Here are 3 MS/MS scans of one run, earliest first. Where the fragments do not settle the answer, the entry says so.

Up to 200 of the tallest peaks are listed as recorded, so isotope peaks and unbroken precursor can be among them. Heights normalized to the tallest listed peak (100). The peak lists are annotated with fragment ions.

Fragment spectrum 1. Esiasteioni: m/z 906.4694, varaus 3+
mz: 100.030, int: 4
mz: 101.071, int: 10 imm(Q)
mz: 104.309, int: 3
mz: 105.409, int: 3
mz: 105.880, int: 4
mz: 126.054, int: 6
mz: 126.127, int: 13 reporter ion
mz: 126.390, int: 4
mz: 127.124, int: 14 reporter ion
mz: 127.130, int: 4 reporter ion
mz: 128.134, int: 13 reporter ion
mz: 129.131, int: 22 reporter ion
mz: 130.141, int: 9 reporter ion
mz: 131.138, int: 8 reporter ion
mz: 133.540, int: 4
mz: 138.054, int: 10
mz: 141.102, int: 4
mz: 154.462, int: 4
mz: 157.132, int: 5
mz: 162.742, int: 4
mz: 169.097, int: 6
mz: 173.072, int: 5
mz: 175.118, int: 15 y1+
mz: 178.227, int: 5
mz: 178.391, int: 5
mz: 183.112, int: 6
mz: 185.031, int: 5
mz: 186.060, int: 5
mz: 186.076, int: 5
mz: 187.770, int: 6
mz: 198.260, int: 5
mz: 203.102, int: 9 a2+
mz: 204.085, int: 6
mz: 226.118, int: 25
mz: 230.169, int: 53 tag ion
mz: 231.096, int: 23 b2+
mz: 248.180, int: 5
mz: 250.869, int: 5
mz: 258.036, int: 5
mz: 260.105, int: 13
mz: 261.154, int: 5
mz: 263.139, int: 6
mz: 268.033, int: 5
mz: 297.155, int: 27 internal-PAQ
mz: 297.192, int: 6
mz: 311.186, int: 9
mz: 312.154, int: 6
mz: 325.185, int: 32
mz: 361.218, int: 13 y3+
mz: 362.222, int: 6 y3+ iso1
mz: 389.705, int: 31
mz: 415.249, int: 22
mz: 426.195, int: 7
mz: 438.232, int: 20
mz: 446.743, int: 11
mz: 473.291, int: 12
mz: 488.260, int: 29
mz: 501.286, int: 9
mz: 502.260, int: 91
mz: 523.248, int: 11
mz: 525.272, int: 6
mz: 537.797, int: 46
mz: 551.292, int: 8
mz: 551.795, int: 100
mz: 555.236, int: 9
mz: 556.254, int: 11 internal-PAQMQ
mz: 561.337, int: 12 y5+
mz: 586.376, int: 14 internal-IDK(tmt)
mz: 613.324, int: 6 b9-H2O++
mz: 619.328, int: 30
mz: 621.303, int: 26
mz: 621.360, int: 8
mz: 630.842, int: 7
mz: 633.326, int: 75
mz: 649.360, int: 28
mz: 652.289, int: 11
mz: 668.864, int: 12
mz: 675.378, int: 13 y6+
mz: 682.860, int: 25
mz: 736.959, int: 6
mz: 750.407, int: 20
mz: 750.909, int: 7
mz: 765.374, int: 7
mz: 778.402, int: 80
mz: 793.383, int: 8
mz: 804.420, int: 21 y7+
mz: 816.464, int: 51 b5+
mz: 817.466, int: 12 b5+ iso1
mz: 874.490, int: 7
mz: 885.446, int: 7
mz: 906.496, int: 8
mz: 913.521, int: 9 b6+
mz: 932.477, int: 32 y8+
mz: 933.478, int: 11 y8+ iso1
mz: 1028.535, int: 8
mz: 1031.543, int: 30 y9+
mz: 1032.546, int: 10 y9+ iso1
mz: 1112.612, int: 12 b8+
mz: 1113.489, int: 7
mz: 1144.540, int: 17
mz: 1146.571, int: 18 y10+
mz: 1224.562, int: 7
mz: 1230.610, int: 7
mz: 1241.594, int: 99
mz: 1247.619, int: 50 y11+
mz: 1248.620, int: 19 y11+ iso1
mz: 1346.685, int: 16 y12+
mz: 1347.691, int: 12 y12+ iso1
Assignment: TEIDK(tmt)PAQMQVTDVQENSISVR, 99%
Modified residues: a TMT 6/10/11-plex tag on K5
Bond coverage: 14 of 21
Source protein: Fibronectin (FN1, A0ABI7ZUC0)
Protein positions: 1631-1652
Precursor neutral mass: 2716.386 Da

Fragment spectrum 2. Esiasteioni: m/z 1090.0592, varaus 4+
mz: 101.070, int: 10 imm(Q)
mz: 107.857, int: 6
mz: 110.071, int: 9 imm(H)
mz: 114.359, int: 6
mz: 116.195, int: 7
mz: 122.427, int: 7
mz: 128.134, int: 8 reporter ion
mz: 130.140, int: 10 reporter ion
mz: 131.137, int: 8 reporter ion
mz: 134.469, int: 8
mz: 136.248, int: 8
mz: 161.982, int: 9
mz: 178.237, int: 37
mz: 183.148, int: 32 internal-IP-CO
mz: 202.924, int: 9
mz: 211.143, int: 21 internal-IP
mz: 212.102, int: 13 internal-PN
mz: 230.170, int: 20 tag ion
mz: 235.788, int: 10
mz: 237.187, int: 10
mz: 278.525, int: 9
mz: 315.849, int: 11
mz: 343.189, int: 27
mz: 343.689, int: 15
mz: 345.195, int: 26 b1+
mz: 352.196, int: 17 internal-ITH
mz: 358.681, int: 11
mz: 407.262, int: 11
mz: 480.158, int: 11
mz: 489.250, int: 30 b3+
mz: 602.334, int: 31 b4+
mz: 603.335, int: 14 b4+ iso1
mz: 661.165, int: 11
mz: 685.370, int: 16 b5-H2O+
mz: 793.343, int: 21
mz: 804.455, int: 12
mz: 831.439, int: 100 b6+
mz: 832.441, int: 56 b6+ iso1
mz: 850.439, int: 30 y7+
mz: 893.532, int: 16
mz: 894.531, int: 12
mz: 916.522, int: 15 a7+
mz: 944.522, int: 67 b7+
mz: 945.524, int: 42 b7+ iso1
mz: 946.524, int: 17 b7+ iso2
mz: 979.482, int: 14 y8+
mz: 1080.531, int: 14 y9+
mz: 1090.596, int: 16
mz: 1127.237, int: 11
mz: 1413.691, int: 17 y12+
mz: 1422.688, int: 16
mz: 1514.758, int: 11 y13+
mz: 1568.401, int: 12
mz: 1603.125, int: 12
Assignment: (tmt)-N(deam)GSITQIPILTM(ox)PNDDITHPIPDLTGYITEGQIYVDR, 75%
Precursor neutral mass: 4356.208 Da

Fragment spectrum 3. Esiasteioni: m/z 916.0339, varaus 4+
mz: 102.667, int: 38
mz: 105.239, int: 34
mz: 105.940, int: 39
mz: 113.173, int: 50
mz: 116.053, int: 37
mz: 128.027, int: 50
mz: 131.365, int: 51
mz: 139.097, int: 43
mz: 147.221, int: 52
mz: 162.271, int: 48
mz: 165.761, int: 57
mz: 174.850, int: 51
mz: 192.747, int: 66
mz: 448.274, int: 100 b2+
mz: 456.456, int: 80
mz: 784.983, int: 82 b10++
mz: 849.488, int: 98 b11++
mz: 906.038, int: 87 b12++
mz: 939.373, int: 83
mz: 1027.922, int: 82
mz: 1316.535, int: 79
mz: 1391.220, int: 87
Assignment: (tmt)-FAPPLVIK(tmt)EDEIQESVEIINK(tmt)TILSF isolated at M+1, 60%
Precursor neutral mass: 3660.106 Da (M+1 peak)

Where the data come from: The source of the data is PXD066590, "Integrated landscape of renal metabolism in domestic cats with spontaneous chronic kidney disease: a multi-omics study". The specimen is from Felis catus. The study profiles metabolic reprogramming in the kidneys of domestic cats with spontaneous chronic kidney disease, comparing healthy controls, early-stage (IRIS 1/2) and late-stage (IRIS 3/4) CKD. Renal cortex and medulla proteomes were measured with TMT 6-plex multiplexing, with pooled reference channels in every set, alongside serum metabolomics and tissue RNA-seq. The sample: material: kidney cortex. The digestion used trypsin. What were the spectra measured on? Orbitrap Fusion Lumos.